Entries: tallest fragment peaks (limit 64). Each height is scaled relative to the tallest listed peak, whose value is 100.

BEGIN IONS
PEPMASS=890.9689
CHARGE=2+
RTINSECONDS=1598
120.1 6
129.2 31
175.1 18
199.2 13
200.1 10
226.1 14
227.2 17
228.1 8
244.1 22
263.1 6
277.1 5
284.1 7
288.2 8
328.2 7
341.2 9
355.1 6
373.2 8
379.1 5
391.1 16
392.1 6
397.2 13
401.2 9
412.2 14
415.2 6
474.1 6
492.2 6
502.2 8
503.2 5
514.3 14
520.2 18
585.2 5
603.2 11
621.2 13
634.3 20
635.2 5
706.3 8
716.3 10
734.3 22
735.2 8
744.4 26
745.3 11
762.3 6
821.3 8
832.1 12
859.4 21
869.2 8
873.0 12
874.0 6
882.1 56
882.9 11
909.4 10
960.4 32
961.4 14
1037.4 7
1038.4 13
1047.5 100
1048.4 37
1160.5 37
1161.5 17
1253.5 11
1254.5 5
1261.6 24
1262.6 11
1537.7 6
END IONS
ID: KDFETLSTDTELLLR
Confidence in the match: 0.99
Other candidates: nothing close
Chemical formula: C78H129N19O28
Theoretical neutral mass: 1779.9254 Da
Error: -1.2 ppm
Protein: Integrator complex subunit 1 (IntS1, Q9W1C5)
Location: 1675-1689
Protein's organism: Drosophila melanogaster
Precursor neutral mass: 1779.923 Da
Order taken from the database: K1-D2, T10-E11
Fragment matches: imm(F) = 120.1, y1 = 175.1, b2-H2O = 226.1, b2-NH3 = 227.2, b2 = 244.1, y2 = 288.2, b3-H2O = 373.2, b3 = 391.1, b3 iso1 = 392.1, y3 = 401.2, a4 = 492.2, b4-H2O = 502.2, y4 = 514.3, b4 = 520.2, b5-H2O = 603.2, b5 = 621.2, b11++ = 634.3, a6 = 706.3, b6-H2O = 716.3, b6 = 734.3, b6 iso1 = 735.2, y6 = 744.4, y6 iso1 = 745.3, b7 = 821.3, y7 = 859.4, prec-H2O++ = 882.1, y8 = 960.4, y8 iso1 = 961.4, b9 = 1037.4, y9 = 1047.5, y9 iso1 = 1048.4, y10 = 1160.5, y10 iso1 = 1161.5, y11 = 1261.6, y11 iso1 = 1262.6, y13 = 1537.7

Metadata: The study covers Drosophila melanogaster and Homo sapiens. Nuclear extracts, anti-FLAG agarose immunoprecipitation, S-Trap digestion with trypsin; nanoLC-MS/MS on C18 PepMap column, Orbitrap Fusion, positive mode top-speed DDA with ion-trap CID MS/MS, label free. Peptides were produced with trypsin as the protease. Acquisition was done on Orbitrap Fusion. Expect fragment mass errors of up to 0.5 m/z.